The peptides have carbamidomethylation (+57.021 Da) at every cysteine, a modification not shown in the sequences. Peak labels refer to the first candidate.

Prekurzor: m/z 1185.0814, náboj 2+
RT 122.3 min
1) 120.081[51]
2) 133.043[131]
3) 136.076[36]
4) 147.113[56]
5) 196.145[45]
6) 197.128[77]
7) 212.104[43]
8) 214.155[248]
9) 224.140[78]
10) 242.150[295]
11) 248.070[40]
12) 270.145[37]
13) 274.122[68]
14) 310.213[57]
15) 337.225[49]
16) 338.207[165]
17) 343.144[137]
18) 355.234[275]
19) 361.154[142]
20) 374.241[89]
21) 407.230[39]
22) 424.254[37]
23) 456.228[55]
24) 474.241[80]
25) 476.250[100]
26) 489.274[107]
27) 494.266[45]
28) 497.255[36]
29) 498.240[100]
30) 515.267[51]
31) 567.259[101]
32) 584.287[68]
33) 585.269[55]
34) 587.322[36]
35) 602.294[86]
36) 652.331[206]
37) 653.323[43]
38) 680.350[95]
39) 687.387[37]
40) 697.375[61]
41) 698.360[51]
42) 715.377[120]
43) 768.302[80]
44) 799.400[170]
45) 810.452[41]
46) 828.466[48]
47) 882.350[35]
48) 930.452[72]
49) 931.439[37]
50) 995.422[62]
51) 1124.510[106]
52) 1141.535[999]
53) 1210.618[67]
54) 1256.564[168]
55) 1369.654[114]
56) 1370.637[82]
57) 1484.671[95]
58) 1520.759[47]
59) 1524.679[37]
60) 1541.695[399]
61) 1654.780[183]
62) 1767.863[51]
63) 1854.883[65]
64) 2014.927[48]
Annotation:
120.081,immonium F
133.043,immonium C(cam)
136.076,immonium Y
147.113,y1
212.104,int PN
214.155,a2
224.140,b2-H2O
242.150,b2
248.070,int CS
274.122,int LC
337.225,b3-H2O
338.207,b3-NH3
343.144,int PNM
355.234,b3
361.154,int LCS
374.241,y3
474.241,int LLCS
497.255,b4-H2O
498.240,b4-NH3
515.267,b4
584.287,b5-H2O
585.269,b5-NH3
602.294,b5
652.331,y5
687.387,a6
697.375,b6-H2O
698.360,b6-NH3
715.377,b6
768.302,int PNMFYD
799.400,y6
810.452,b7-H2O
828.466,b7
1124.510,y9-NH3
1141.535,y9
1210.618,b11-H2O
1256.564,y10
1369.654,y11
1484.671,y12
1524.679,y13-NH3
1541.695,y13
1654.780,y14
1767.863,y15
1854.883,y16
2014.927,y17
Interpretation: QLLCSLLGDLDPNMFYDNLK
Confidence: secure
Molecular formula: C105H165N25O33S2; Calculated monoisotopic mass: 2368.1443 Da; Share of listed intensity explained: 82%; Bond coverage: 14 of 19; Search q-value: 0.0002; Neutral mass: 2368.148 Da; Residues whose order the peaks leave open: Q1-L2, P12-M14, Y16-D17, N18-L19

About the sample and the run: The sample was digested using trypsin. Mass spectrometer: Q Exactive HF.